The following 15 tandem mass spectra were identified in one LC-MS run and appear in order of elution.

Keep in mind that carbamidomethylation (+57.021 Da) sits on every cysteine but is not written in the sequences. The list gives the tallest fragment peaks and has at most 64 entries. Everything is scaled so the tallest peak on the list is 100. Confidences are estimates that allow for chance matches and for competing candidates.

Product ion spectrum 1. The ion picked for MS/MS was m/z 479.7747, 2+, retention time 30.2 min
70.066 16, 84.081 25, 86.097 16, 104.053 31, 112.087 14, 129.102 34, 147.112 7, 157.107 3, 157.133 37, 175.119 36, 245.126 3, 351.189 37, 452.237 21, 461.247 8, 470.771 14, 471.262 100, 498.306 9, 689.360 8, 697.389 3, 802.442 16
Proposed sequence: RLVEAQSR
Conf.: 0.99
Mass error: -0.8 ppm
Assigned peaks: y1 at 175.12; y4 at 461.25; y6 at 689.36; y7 at 802.44; b4 at 498.31; b6 at 697.39; y1-H2O at 157.11; y2-NH3 at 245.13; prec-H2O²⁺ at 470.77; prec-NH3²⁺ at 471.26; imm L/I at 86.10; imm R-NH3 at 112.09

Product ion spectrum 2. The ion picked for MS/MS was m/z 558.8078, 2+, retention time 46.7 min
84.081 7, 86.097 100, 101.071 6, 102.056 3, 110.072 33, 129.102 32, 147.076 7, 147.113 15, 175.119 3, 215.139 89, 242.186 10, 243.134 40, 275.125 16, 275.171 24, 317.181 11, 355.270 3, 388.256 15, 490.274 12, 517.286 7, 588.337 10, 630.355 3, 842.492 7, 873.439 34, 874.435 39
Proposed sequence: HHFGHLLAGK
Conf.: 0.98
Mass error: +2.0 ppm
Assigned peaks: y1 at 147.11; y3 at 275.17; y4 at 388.26; y8 at 842.49; y9²⁺ at 490.27; b2 at 275.13; y1-H2O at 129.10; imm K-NH3 at 84.08; imm L/I at 86.10; imm H at 110.07

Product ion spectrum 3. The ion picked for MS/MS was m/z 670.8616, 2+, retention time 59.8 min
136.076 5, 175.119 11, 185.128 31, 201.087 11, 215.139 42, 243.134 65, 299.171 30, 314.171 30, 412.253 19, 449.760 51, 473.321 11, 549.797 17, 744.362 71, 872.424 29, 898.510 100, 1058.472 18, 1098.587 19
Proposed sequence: LEAEPVNDGLRK
Conf.: 0.90
Mass error: -0.7 ppm
Assigned peaks: y4 at 473.32; y8 at 898.51; y8²⁺ at 449.76; y10 at 1098.59; y10²⁺ at 549.80; b2 at 243.13; b3 at 314.17; a2 at 215.14; int(EA) at 201.09

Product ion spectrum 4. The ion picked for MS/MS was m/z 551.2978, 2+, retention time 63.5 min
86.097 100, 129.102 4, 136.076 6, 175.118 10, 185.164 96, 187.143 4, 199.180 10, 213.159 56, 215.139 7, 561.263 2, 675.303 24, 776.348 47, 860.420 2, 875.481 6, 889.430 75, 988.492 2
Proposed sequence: LVLTNEQER
Conf.: 0.99
Mass error: -1.4 ppm
Assigned peaks: y1 at 175.12; y4 at 561.26; y5 at 675.30; y6 at 776.35; y7 at 889.43; y8 at 988.49; b2 at 213.16; a2 at 185.16; int(LT-CO) at 187.14; int(LT) at 215.14; imm L/I at 86.10

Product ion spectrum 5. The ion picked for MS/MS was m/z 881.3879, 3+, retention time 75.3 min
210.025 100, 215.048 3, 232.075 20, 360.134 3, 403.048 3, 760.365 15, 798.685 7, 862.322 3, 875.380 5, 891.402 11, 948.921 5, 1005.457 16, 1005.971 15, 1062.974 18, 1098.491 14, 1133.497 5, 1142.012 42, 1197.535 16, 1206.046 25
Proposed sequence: ACQSADIDFDGREAHSARYDTEK
Conf.: 0.90
Mass error: -1.7 ppm
Assigned peaks: y13²⁺ at 760.37; y15²⁺ at 891.40; y16²⁺ at 948.92; y17²⁺ at 1005.46; y18²⁺ at 1062.97; y19²⁺ at 1098.49; y20²⁺ at 1142.01; y21²⁺ at 1206.05; b2 at 232.08; b3 at 360.13; b20²⁺ at 1133.50; y21-NH3²⁺ at 1197.54; prec-H2O³⁺ at 875.38

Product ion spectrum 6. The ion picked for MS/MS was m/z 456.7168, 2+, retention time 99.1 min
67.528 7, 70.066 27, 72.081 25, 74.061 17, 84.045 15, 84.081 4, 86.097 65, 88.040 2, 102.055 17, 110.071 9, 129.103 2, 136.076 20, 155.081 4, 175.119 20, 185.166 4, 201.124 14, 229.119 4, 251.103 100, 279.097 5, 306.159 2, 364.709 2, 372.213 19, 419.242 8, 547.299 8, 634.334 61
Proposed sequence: DYSQLMR
Conf.: 0.99
Mass error: +2.1 ppm
Assigned peaks: y1 at 175.12; y2 at 306.16; y3 at 419.24; y4 at 547.30; y5 at 634.33; b2 at 279.10; a1 at 88.04; a2 at 251.10; imm Q-NH3 at 84.05; imm L/I at 86.10; imm Y at 136.08

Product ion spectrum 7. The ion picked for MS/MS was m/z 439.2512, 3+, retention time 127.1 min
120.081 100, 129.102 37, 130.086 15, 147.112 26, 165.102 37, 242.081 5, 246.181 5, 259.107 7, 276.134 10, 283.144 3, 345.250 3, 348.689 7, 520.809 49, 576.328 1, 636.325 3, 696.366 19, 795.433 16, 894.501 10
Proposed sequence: FQPDRLVDVVK
Conf.: 0.90
Mass error: +1.7 ppm
Assigned peaks: y1 at 147.11; y2 at 246.18; y3 at 345.25; y9²⁺ at 520.81; b2 at 276.13; y1-H2O at 129.10; y1-NH3 at 130.09; y10-NH3²⁺ at 576.33; b2-NH3 at 259.11; int(PDRLVD) at 696.37; imm F at 120.08

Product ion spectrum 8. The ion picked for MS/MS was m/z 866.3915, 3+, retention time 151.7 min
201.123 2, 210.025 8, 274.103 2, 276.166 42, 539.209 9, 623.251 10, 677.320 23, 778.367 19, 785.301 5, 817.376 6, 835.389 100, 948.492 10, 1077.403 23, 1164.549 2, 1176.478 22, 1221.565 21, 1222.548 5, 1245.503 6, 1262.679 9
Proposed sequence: ALHDMGCYEVSLGDTIGTGTAGDTR
Conf.: 0.90
Mass error: -0.3 ppm
Assigned peaks: y2 at 276.17; y7 at 677.32; y8 at 778.37; y9 at 835.39; y12 at 1164.55; y13 at 1221.57; b7 at 785.30; b9 at 1077.40; b9²⁺ at 539.21; b10 at 1176.48; y9-H2O at 817.38; b11-H2O at 1245.50; b11-H2O²⁺ at 623.25; int(SL) at 201.12; int(GDT) at 274.10

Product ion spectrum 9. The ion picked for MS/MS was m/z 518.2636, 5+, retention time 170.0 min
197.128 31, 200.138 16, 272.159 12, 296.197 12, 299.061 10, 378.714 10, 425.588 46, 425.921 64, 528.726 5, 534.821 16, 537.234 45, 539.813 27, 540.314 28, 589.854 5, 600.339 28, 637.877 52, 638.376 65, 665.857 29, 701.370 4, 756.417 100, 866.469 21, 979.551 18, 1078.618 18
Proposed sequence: DKTHGDFASNIAMMLAKPAGMKPR
Conf.: 0.90
Mass error: -2.0 ppm
Assigned peaks: y7 at 756.42; y7²⁺ at 378.71; y10²⁺ at 534.82; y11²⁺ at 600.34; y12²⁺ at 665.86; y13²⁺ at 701.37; b10²⁺ at 537.23; b10-NH3²⁺ at 528.73

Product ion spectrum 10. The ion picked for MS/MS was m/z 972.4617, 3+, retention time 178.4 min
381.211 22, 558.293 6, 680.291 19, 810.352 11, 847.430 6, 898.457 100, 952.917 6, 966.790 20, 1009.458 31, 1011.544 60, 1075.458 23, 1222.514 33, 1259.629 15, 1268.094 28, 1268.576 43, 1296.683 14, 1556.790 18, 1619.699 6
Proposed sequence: RLAAEELDLPTSPYHFADTYEDYAK
Conf.: 0.90
Mass error: -1.0 ppm
Assigned peaks: y3 at 381.21; y9 at 1075.46; y10 at 1222.51; y11²⁺ at 680.29; y13 at 1619.70; y13²⁺ at 810.35; y16²⁺ at 952.92; y17²⁺ at 1009.46; b8 at 898.46; b9 at 1011.54; b12 at 1296.68; b14 at 1556.79; b15²⁺ at 847.43; b22²⁺ at 1268.09; prec-NH3³⁺ at 966.79

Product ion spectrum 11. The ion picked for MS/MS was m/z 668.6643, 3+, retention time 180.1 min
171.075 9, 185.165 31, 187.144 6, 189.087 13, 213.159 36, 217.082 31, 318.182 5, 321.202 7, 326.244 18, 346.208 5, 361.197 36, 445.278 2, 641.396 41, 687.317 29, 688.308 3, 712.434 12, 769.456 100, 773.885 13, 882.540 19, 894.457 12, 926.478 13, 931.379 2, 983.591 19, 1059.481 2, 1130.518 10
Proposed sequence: TDAGLGFLVAKEDPNDWR
Conf.: 0.90
Mass error: -1.9 ppm
Assigned peaks: y2 at 361.20; y5 at 687.32; y7 at 931.38; y8 at 1059.48; y9 at 1130.52; y13²⁺ at 773.89; y16²⁺ at 894.46; b2 at 217.08; a2 at 189.09; int(LGF) at 318.18

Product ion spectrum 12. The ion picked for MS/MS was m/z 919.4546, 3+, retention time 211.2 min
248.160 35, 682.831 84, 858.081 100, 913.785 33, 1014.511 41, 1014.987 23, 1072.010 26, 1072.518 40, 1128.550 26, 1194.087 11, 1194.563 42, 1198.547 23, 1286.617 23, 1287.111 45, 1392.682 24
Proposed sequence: AIGQMLDHLQAVDERLEGMCGALTK
Conf.: 0.90
Mass error: -1.3 ppm
Assigned peaks: y2 at 248.16; y12²⁺ at 682.83; y18²⁺ at 1014.51; y19²⁺ at 1072.01; y20²⁺ at 1128.55; y21²⁺ at 1194.09; y23²⁺ at 1286.62; y23³⁺ at 858.08; b13 at 1392.68; b22²⁺ at 1198.55; prec-NH3³⁺ at 913.79; y19²⁺ M+1 at 1072.52; y23²⁺ M+1 at 1287.11

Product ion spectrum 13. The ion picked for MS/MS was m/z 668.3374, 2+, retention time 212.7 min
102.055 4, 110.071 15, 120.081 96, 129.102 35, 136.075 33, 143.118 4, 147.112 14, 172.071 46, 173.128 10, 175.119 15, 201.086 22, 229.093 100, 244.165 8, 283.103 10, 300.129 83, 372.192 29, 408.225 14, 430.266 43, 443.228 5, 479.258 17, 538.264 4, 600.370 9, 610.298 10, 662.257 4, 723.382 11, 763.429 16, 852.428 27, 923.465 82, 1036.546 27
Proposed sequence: NGGAIAELMANFK
Conf.: 0.99
Mass error: -3.8 ppm
Assigned peaks: y1 at 147.11; y3 at 408.23; y4 at 479.26; y5 at 610.30; y6 at 723.38; y7 at 852.43; y8 at 923.47; y9 at 1036.55; b2 at 172.07; b3 at 229.09; b4 at 300.13; y1-H2O at 129.10; b4-NH3 at 283.10; int(AE) at 201.09; imm E at 102.06; imm F at 120.08

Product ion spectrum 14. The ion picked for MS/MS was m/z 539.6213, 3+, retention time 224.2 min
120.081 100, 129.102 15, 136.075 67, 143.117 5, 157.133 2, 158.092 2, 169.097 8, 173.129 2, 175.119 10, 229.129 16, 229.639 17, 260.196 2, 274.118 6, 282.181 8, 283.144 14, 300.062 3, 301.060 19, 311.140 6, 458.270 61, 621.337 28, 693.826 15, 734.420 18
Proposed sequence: GSFFYPALLYPVSR
Conf.: 0.90
Mass error: +1.4 ppm
Assigned peaks: y1 at 175.12; y4 at 458.27; y4²⁺ at 229.64; y5 at 621.34; y6 at 734.42; y1-NH3 at 158.09; b3-H2O at 274.12; int(PA) at 169.10; int(PAL) at 282.18; int(FY-CO) at 283.14; int(FY) at 311.14; imm F at 120.08; imm Y at 136.08

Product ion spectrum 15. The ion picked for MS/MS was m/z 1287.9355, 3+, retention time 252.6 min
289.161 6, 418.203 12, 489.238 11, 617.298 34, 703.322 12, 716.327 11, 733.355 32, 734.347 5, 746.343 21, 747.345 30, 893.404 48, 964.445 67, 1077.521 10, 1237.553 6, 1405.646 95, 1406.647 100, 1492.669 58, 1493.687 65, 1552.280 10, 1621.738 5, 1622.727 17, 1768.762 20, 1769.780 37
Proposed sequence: QIAEQYPHLANGIEVTDDVFESPACIAFEQAENR
Conf.: 0.90
Mass error: -2.7 ppm
Assigned peaks: y2 at 289.16; y3 at 418.20; y4 at 489.24; y5 at 617.30; y6 at 746.34; y7 at 893.40; y8 at 964.45; y9 at 1077.52; y10 at 1237.55; y12 at 1405.65; y12²⁺ at 703.32; y13 at 1492.67; y14 at 1621.74; y15 at 1768.76; b6 at 733.36; b6-NH3 at 716.33; y12 M+1 at 1406.65; y15 M+1 at 1769.78

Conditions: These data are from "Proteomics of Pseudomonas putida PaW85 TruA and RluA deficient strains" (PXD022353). The sample was sourced from Pseudomonas putida KT2440. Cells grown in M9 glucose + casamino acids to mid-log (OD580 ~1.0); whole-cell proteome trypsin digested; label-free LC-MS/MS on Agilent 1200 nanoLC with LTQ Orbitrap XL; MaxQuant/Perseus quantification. Enzymatic digestion was performed using trypsin. Tandem mass spectra were obtained on LTQ Orbitrap XL.